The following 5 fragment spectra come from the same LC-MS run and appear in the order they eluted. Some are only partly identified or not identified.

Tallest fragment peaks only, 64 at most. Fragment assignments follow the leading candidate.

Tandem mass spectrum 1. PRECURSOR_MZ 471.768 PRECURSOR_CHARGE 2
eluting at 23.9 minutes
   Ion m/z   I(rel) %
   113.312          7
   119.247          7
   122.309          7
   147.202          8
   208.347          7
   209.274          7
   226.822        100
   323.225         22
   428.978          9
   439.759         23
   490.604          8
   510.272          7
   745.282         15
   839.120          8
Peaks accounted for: nothing assigned
Peptide: none found

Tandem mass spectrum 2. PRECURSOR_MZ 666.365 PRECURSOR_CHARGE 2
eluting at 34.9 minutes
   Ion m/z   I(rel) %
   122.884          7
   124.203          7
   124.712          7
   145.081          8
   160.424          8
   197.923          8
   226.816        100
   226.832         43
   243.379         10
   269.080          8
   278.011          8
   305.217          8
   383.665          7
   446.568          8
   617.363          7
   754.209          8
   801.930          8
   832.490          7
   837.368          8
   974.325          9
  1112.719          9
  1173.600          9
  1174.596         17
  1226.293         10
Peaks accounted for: nothing assigned
Peptide: no confident match

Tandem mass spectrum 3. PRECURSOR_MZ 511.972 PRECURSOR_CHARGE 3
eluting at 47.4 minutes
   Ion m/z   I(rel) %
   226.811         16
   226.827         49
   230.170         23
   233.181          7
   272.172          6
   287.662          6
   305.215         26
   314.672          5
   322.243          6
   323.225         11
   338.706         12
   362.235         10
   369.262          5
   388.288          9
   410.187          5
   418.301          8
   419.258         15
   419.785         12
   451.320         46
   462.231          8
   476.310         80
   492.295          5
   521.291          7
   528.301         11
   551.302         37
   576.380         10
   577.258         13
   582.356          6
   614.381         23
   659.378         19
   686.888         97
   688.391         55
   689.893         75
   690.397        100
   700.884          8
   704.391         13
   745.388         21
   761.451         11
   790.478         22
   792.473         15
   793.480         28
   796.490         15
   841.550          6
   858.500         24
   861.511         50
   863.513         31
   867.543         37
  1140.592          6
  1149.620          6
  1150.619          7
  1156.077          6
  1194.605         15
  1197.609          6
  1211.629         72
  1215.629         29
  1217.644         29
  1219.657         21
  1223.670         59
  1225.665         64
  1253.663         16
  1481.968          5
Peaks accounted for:
y1	451.320
cleaved tag	305.215
y4	858.500
y2	614.381
b3-NH3	659.378
b1	419.258
b3++	338.706
y3	761.451
Peptide: [+304.2071]-NTRPFYK[+304.2071]
Confidence in the match: 0.80

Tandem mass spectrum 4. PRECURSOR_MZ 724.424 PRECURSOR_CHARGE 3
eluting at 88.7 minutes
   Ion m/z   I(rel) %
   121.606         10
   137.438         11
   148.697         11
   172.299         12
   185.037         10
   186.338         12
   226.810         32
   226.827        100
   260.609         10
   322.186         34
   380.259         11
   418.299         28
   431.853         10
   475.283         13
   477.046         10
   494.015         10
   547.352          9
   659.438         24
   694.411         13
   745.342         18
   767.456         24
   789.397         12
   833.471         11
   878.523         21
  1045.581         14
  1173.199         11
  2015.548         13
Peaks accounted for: nothing assigned
Peptide: unassigned

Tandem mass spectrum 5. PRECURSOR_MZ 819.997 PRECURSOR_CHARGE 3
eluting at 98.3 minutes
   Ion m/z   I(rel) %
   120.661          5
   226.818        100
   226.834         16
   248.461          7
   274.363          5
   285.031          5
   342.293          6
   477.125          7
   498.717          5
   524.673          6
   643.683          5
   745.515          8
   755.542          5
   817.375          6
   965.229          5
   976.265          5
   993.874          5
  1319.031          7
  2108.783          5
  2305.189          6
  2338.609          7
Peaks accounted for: nothing assigned
Peptide: unidentified

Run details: Organism(s): Bdellovibrio bacteriovorus HD100. Recorded for this sample: strain: HD100 and K-12 MG1655; material: cell pellet; genotype: wild type; medium: Ca/HEPES buffer. Proteins were subjected to digestion with trypsin. Acquisition was done on Orbitrap Fusion Lumos.